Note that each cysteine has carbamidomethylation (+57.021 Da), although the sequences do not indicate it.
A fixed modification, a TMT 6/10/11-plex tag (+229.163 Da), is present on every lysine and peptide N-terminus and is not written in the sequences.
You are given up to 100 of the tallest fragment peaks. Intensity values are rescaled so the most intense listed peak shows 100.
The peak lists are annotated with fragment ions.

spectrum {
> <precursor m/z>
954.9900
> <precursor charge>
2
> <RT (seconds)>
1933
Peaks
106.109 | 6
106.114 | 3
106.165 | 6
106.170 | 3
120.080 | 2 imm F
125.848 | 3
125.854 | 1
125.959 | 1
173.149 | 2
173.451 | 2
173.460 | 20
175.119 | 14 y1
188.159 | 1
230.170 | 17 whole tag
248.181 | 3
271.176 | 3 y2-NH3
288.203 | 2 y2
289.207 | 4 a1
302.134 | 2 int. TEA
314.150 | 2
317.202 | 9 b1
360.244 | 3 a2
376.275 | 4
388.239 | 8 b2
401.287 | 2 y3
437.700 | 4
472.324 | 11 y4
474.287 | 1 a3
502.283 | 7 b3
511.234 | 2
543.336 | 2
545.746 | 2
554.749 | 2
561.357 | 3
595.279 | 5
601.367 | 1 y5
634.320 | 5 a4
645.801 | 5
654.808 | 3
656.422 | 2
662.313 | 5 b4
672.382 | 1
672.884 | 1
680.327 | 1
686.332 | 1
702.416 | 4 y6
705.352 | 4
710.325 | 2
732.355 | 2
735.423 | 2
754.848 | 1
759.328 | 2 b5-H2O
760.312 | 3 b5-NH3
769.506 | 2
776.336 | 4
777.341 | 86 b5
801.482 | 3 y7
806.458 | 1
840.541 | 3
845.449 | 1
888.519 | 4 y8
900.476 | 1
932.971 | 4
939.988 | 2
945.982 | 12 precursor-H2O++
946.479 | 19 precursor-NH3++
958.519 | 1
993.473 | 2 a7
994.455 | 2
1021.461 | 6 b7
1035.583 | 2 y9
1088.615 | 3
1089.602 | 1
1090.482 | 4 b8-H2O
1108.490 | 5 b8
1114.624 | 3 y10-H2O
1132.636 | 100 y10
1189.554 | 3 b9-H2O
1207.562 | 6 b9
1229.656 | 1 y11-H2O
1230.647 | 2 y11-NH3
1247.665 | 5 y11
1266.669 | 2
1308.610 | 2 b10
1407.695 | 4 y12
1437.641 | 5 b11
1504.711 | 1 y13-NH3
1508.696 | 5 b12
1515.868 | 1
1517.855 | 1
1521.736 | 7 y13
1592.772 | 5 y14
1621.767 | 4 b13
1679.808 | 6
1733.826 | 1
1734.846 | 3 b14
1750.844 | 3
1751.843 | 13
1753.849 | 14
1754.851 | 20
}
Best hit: SANCDPFSVTEALIR - almost certain
Chemical formula: C79[13C]4H134N21[15N]O27S | Error: +2.1 ppm | Explained intensity: 68% | Source protein: Glutamine synthetase (GLUL, P15104) | Measured neutral mass: 1907.965 Da | Residues whose order the peaks leave open: none

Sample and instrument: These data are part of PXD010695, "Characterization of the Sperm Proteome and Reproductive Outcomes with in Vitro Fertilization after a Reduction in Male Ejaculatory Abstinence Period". The analysed material came from Homo sapiens. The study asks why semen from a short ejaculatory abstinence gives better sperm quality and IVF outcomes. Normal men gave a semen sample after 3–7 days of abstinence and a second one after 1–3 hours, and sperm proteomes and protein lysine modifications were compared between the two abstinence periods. Experimental condition: material: sperm from semen; clinical group: normal. Proteolysis: trypsin. Mass spectrometer Orbitrap Fusion, fragmentation HCD.